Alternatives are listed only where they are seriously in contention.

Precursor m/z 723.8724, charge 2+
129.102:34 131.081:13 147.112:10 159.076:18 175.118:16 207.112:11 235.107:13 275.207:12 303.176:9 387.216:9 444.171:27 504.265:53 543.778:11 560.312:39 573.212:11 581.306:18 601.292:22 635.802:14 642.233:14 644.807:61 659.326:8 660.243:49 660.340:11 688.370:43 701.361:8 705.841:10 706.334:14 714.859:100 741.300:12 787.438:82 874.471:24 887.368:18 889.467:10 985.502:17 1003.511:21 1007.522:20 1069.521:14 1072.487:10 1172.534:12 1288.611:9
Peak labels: y1-H2O at 129.10, y1 at 147.11, a2 at 159.08, y2 at 275.21, y10++ at 581.31, b11 at 1172.53
Proposed peptide: EGVSK(cam)DDAEALKK (less likely)
Measured neutral mass: 1445.730 Da

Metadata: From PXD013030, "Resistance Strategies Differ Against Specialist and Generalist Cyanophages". Experimental condition: organism: Synechococcus; treatment: cyanophage infection. Protease: trypsin. The measurements used Q Exactive as the mass spectrometer and HCD for fragmentation.